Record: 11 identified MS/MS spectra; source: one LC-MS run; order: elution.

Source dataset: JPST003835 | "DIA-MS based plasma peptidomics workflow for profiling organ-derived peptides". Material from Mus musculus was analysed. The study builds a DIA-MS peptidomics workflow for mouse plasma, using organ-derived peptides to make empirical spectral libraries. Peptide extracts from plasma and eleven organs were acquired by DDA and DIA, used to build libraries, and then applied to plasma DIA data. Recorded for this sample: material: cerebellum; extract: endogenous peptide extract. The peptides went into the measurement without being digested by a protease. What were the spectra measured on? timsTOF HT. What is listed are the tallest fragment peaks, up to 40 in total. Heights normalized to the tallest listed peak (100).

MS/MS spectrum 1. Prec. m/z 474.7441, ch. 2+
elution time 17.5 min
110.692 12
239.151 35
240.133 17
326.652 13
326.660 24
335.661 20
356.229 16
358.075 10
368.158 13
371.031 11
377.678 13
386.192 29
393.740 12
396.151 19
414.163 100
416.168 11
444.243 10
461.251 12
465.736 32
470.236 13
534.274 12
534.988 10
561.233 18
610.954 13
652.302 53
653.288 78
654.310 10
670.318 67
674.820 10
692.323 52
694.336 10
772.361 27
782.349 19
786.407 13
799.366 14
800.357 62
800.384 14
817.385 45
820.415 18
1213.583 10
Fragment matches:
- y7, 692.323
- y8 +K, 820.415
- b7, 670.318
- b7^2+, 335.661
- b8 +F, 817.385
- b2-18, 239.151
- b2-17, 240.133
- b7-18, 652.302
- b7-17, 653.288
- b7-18^2+, 326.660
- b8-18, 799.366
- b8-17, 800.357
- precursor-18^2+, 465.736
- PGGSD internal, 414.163
- PGGSDF internal, 561.233
Proposed peptide: QKPGGSDFL
Assignment confidence: high
Modifications: none; Elemental formula: C42H65N11O14; Cleavages seen: 4 of 8; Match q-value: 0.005; Precursor neutral mass: 947.474 Da; Order taken from the database: P3-D7

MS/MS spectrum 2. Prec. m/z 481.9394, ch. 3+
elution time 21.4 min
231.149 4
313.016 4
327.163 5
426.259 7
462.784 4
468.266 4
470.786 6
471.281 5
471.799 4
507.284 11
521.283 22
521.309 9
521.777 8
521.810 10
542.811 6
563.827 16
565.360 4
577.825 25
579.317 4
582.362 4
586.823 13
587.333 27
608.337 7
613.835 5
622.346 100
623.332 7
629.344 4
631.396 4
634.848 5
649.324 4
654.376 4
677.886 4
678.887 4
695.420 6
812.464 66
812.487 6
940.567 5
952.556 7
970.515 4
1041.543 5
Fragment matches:
- y7, 812.464
- y8 +K, 940.567
- y8^2+, 470.786
- y9^2+ +T, 521.309
- y10^2+ +M, 586.823
- y11^2+ +A, 622.346
- y12^2+ +L, 678.887
- b12^2+, 677.886
- y10-18^2+, 577.825
- y11-17^2+, 613.835
- y9^2+ isotope, 521.810
Proposed peptide: SLAMTKPDRQLIA
Assignment confidence: very high
Modifications: none; Elemental formula: C62H110N18O19S; Cleavages seen: 7 of 12; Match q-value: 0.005; Source protein: Cytoplasmic dynein 1 heavy chain 1 (Dync1h1, Q9JHU4); Protein's organism: Mus musculus; Precursor neutral mass: 1442.796 Da; Order taken from the database: P7-I12

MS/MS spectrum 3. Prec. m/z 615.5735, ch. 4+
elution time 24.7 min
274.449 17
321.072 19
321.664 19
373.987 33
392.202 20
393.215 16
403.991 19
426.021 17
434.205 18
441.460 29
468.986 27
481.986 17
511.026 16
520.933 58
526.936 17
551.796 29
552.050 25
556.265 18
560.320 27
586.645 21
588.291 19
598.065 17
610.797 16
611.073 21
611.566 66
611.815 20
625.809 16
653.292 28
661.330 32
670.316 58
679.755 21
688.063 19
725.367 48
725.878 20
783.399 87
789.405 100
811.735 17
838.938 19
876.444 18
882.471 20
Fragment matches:
- y5, 653.292
- y10^2+, 625.809
- y11^2+ +A, 661.330
- y12^2+ +K, 725.367
- y13^2+ +Q, 789.405
- y14^2+ +V, 838.938
- b5, 670.316
- b6 +L, 783.399
- b6^2+, 392.202
- b7 +V, 882.471
- b14^3+, 560.320
- precursor-18^4+, 611.073
Proposed peptide: [Acetyl]-VDREQLVQKARLAEQAERYD
Assignment confidence: high
Modifications: acetylation on the N-terminus; Elemental formula: C104H171N33O36; Cleavages seen: 8 of 19; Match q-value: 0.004; Source protein: 14-3-3 protein gamma (Ywhag, P61982); Protein's organism: Mus musculus; Precursor neutral mass: 2458.265 Da; Order taken from the database: V1-Q5, R11-E14, A16-D20

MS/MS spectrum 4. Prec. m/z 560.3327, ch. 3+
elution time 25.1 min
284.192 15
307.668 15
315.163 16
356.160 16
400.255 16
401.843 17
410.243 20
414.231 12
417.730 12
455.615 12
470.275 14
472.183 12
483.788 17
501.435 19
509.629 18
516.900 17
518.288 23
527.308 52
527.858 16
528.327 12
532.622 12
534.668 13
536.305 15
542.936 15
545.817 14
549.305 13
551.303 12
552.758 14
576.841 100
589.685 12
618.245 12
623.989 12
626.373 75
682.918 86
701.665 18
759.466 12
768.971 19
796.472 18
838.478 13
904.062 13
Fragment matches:
- y8, 838.478
- y9^2+ +K, 483.788
- y10^2+ +S, 527.308
- y11^2+ +V, 576.841
- y12^2+ +V, 626.373
- y13^2+ +L, 682.918
- y16^2+ +GGL, 796.472
- b4, 315.163
- y15-17^2+, 759.466
- b5-18, 410.243
Proposed peptide: SGGLLVVSKGGDKVLLH
Assignment confidence: high
Modifications: none; Elemental formula: C75H131N21O22; Cleavages seen: 7 of 16; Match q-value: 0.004; Source protein: Prostamide/prostaglandin F synthase (Prxl2b, Q9DB60); Protein's organism: Mus musculus; Precursor neutral mass: 1677.976 Da; Order taken from the database: G2-L4, G10-H17

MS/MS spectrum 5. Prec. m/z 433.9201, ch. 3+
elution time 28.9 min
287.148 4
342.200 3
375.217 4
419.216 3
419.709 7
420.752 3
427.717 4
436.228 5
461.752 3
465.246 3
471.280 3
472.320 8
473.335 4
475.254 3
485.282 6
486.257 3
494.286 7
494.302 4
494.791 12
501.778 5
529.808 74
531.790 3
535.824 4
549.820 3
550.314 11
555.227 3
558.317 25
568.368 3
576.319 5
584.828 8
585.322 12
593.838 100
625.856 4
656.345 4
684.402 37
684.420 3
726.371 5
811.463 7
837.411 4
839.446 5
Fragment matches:
- y4, 472.320
- y6 +PD, 684.402
- y7^2+ +R, 420.752
- y8^2+ +F, 494.286
- y9^2+ +A, 529.808
- y10^2+ +Q, 593.838
- y8-18^2+, 485.282
- y10-18^2+, 584.828
- y10-17^2+, 585.322
Proposed peptide: IQAFRPDRLLA
Assignment confidence: high
Modifications: none; Elemental formula: C59H98N18O15; Cleavages seen: 6 of 10; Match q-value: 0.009; Source protein: Cytoplasmic dynein 1 heavy chain 1 (Dync1h1, Q9JHU4); Protein's organism: Mus musculus; Precursor neutral mass: 1298.738 Da; Order taken from the database: P6-D7, R8-A11

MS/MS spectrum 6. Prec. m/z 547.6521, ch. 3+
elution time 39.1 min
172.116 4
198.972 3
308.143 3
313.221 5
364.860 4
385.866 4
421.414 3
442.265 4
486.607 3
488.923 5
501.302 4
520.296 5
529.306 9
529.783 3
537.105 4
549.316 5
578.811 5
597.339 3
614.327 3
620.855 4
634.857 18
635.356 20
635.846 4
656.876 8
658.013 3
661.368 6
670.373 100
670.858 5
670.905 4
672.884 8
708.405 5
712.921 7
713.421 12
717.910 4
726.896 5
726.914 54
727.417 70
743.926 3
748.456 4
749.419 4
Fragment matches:
- b3 +KAL, 313.221
- b4 +E, 442.265
- b5 +S, 529.306
- b11^2+, 634.857
- b12^2+ +A, 670.373
- b13^2+ +I, 726.914
- b12-18^2+, 661.368
- b13-18^2+, 717.910
- a5, 501.302
- b11^2+ isotope, 635.356
- b13^2+ isotope, 727.417
Proposed peptide: KALESPERPFLAILG
Assignment confidence: high
Modifications: none; Elemental formula: C76H125N19O21; Cleavages seen: 6 of 14; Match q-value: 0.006; Source protein: Phosphoglycerate kinase 1 (Pgk1, P09411); Protein's organism: Mus musculus; Precursor neutral mass: 1639.934 Da; Order taken from the database: K1-L3, P6-L11, L14-G15

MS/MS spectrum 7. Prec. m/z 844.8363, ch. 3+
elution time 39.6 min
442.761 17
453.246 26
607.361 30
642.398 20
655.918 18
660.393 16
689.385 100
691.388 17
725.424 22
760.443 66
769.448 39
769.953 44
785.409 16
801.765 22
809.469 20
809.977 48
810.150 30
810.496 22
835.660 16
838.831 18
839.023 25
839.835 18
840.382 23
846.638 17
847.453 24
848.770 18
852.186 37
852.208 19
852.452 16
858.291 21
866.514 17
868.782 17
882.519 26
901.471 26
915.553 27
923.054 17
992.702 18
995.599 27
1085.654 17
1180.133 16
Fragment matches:
- y6, 689.385
- y8 +LL, 915.553
- y10 +AV, 1085.654
- y11^2+ +Q, 607.361
- y14^2+ +PNI, 769.448
- b9, 882.519
- b10 +L, 995.599
- b13^2+ +PNI, 660.393
- b16^2+ +QAV, 809.469
- y14-18^2+, 760.443
- y16-18^2+, 866.514
- precursor-18^3+, 838.831
- PNIQ internal, 453.246
- y14^2+ isotope, 769.953
Proposed peptide: RVTIAQGGVLPNIQAVLLPKKTES
Assignment confidence: high
Modifications: none; Elemental formula: C113H198N32O33; Cleavages seen: 6 of 23; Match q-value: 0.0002; Precursor neutral mass: 2531.487 Da; Order taken from the database: R1-V9, P11-I13, A15-V16, P19-S24

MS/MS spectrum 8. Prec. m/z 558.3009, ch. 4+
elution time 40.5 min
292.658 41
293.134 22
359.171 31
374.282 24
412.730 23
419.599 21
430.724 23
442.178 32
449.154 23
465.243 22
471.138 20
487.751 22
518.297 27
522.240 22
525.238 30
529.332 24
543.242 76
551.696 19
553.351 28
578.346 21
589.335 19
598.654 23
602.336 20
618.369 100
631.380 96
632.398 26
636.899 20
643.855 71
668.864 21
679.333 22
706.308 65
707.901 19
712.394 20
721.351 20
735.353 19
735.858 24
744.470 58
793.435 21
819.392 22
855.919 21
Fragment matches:
- y5, 618.369
- b4, 518.297
- b5 +L, 631.380
- b6 +L, 744.470
- b11^2+, 643.855
- y12-17^2+, 735.353
- YNML internal, 522.240
- PKDSD internal, 543.242
- PKDSDY internal, 706.308
- y12-17^2+ isotope, 735.858
Proposed peptide: KFLELLPKDSDYYNMLLK
Assignment confidence: high
Modifications: none; Elemental formula: C105H164N22O29S; Cleavages seen: 5 of 17; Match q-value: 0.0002; Source protein: AP-2 complex subunit beta (Ap2b1, Q9DBG3); Protein's organism: Mus musculus; Precursor neutral mass: 2229.174 Da; Order taken from the database: K1-E4, P7-D11, N14-K18

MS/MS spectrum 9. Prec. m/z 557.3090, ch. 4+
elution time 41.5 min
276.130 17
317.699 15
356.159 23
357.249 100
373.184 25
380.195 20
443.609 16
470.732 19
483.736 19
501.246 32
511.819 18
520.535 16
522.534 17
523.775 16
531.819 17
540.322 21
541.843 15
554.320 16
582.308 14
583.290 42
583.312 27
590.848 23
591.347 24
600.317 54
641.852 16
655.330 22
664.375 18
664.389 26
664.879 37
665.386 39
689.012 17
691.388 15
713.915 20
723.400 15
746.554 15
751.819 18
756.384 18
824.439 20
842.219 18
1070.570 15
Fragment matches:
- y3 +PLK, 357.249
- y9^2+, 511.819
- y10^2+ +G, 540.322
- y11^2+ +T, 590.848
- y12^2+ +F, 664.375
- y13^2+ +V, 713.915
- b3 +QPF, 373.184
- b4 +Q, 501.246
- b5 +V, 600.317
- y10-17^2+, 531.819
- b3-17, 356.159
- b5-18, 582.308
- b5-17, 583.290
- y11^2+ isotope, 591.347
Proposed peptide: QPFQVAEVFTGHMGKLVPLK
Assignment confidence: high
Modifications: none; Elemental formula: C104H164N26O26S; Cleavages seen: 9 of 19; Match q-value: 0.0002; Source protein: ATP synthase F(1) complex catalytic subunit beta, mitochondrial (Atp5f1b, P56480); Protein's organism: Mus musculus; Precursor neutral mass: 2225.207 Da; Order taken from the database: Q1-F3, A6-E7, H12-V17, P18-K20

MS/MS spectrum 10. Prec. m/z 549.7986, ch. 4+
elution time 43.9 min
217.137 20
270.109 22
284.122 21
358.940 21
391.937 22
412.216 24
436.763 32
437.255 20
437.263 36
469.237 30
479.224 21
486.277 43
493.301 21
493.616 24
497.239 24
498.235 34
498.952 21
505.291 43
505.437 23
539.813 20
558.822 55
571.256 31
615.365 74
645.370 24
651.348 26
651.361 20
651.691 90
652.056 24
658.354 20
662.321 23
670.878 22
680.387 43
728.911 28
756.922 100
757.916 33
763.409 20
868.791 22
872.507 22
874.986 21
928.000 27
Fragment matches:
- y7, 872.507
- y7^2+, 436.763
- y8^2+ +L, 493.301
- y9^2+ +M, 558.822
- y10^2+ +L, 615.365
- y13^2+ +GPE, 756.922
- y17^2+, 928.000
- y18^3+ +P, 651.348
- b6, 571.256
- y11-18^2+, 670.878
- a2, 217.137
- PGD internal, 270.109
- PGDGIG internal, 497.239
Proposed peptide: MIPGDGIGPELMLHVKSVFR
Assignment confidence: high
Modifications: none; Elemental formula: C99H162N26O26S2; Cleavages seen: 8 of 19; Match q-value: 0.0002; Source protein: Isocitrate dehydrogenase [NAD] subunit gamma 1, mitochondrial (Idh3g, P70404); Protein's organism: Mus musculus; Precursor neutral mass: 2195.165 Da; Order taken from the database: M1-I2, G4-G6, G8-E10, H14-R20

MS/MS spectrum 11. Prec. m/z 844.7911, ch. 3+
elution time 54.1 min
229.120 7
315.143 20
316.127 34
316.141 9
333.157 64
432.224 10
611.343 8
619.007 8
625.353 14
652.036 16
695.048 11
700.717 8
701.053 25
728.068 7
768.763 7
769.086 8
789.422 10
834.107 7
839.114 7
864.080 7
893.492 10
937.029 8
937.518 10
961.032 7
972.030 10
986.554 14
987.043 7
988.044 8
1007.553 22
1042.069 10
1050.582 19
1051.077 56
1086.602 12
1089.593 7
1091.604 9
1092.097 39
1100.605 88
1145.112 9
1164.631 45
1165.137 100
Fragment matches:
- y2 +QW, 333.157
- y3 +V, 432.224
- y13^2+, 789.422
- b2 +LD, 229.120
- b17^2+, 972.030
- b18^2+ +A, 1007.553
- b19^2+ +S, 1051.077
- b20^2+ +V, 1100.605
- b21^2+ +Q, 1164.631
- y2-18, 315.143
- y2-17, 316.127
- y9-18, 1089.593
- b9-18, 937.518
- b19-18^2+, 1042.069
- b20-18^2+, 1091.604
- b20-17^2+, 1092.097
- precursor-17^3+, 839.114
- b21^2+ isotope, 1165.137
Proposed peptide: LDPTSVTLKPMEIRTFLASVQW
Assignment confidence: high
Modifications: none; Elemental formula: C116H186N28O33S; Cleavages seen: 7 of 21; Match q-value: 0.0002; Source protein: Lysosomal alpha-mannosidase (Man2b1, O09159); Protein's organism: Mus musculus; Precursor neutral mass: 2531.351 Da; Order taken from the database: L1-D2, P3-K9, P10-L17